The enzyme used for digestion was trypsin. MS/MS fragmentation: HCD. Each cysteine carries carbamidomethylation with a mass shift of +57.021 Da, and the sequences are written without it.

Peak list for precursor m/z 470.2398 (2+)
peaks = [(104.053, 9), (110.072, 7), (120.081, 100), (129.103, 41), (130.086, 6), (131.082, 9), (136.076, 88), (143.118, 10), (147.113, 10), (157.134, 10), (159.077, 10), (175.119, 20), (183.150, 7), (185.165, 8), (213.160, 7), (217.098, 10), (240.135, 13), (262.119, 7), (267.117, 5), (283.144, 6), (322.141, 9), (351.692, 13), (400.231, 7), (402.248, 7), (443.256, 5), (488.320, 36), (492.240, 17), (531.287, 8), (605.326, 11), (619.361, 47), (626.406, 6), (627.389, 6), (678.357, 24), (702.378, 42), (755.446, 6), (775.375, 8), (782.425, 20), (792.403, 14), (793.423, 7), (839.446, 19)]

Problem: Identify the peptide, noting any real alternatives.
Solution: {"FNFENIR": "99%"}

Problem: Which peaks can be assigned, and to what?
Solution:
immonium F: 120.081
y5: 678.357
y1: 175.119
y6: 792.403
y6-NH3: 775.375
y4: 531.287
y3: 402.248
b2: 262.119

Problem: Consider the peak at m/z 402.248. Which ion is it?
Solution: At m/z 402.248 the ion is y3, which denotes the last 3 residues (NIR), charge 1+.